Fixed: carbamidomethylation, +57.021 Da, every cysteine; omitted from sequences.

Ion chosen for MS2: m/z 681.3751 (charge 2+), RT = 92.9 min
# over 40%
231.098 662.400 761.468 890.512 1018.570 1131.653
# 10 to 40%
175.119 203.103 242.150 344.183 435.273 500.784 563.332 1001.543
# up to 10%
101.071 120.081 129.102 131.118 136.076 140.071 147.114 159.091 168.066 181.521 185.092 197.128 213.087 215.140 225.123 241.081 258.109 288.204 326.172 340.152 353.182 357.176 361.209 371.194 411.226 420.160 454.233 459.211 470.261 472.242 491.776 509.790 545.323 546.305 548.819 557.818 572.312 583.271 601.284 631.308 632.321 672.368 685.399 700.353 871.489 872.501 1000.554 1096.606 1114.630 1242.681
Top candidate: TELQEVVQFLR - confident, 99%
Modifications: none
Elemental formula: C61H100N16O19
Calculated monoisotopic mass: 1360.7351 Da
Precursor error: +0.4 ppm
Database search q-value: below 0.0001
Protein match: Membrane protein FtsH1 (TGME49_259260, S8F7C1)
Location: 361-371
Organism: Toxoplasma gondii
Order not fixed by the main ion series: T1-E2
Peak assignments: 101.071 imm(Q); 120.081 imm(F); 175.119 y1; 203.103 a2; 213.087 b2-H2O; 231.098 b2; 242.150 internal-LQ; 258.109 internal-QE; 288.204 y2; 326.172 b3-H2O; 344.183 b3; 353.182 internal-ELQ-H2O; 357.176 internal-QEV; 371.194 internal-ELQ; 435.273 y3; 454.233 b4-H2O; 470.261 internal-LQEV; 472.242 b4; 500.784 y8-H2O²⁺; 509.790 y8²⁺; 545.323 y4-H2O; 546.305 y4-NH3; 557.818 y9-NH3²⁺; 563.332 y4; 583.271 b5-H2O; 601.284 b5; 662.400 y5; 672.368 precursor-H2O²⁺; 700.353 b6; 761.468 y6; 872.501 y7-H2O; 890.512 y7; 1000.554 y8-H2O; 1001.543 y8-NH3; 1018.570 y8; 1114.630 y9-NH3; 1131.653 y9; 1242.681 y10-H2O

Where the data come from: The sample was obtained from Toxoplasma gondii ME49. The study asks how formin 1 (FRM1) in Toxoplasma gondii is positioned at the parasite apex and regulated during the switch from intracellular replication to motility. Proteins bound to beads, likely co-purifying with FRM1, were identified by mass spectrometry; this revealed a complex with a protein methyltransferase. Protein digestion was performed with trypsin. Instrument: Orbitrap Eclipse.